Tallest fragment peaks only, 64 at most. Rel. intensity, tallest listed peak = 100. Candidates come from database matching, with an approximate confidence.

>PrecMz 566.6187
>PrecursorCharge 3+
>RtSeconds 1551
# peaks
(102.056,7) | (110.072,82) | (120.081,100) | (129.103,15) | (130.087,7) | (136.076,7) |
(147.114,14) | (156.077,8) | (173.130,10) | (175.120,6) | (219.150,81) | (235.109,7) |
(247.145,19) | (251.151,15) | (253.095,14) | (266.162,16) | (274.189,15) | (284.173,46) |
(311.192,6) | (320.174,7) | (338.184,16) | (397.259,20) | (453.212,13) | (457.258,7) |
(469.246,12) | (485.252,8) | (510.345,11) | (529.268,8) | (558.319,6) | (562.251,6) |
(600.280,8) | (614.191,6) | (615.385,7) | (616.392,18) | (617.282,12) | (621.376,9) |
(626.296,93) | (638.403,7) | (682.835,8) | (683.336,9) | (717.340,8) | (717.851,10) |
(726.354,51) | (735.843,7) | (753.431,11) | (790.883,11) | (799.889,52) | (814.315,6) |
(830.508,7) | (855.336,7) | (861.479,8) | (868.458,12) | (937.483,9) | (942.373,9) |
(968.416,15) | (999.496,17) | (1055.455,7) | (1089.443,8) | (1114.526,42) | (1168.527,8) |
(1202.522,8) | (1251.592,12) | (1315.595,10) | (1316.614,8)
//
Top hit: VFSIHDMDDQILHK - 99%
PTMs: none
Error: +5.9 ppm
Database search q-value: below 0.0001
Observed mass: 1696.834 Da
Order not shown by the fragments: none
Fragment annotation:
ion	m/z
y1	147.114
y2	284.173
y3	397.259
y4	510.345
y5	638.403
y6	753.431
y7	868.458
y8	999.496
y9	1114.526
y10	1251.592
y10²⁺	626.296
y11²⁺	682.835
y12²⁺	726.354
y13²⁺	799.889
b2	247.145
y1-H2O	129.103
y1-NH3	130.087
y2-H2O	266.162
y5-NH3	621.376
y5-NH3²⁺	311.192
y13-H2O²⁺	790.883
a2	219.150
internal FS	235.109
internal IH	251.151
internal HD	253.095
internal SIH-H2O	320.174
internal SIH	338.184
internal SIHD	453.212
internal FSIH	485.252
imm. H	110.072
imm. F	120.081
y11²⁺ 13C	683.336

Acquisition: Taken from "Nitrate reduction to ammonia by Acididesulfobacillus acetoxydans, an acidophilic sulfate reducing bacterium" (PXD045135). Sample origin: Acididesulfobacillus acetoxydans. Cleavage enzyme: trypsin. MS/MS on Orbitrap Exploris 480, fragmentation by HCD.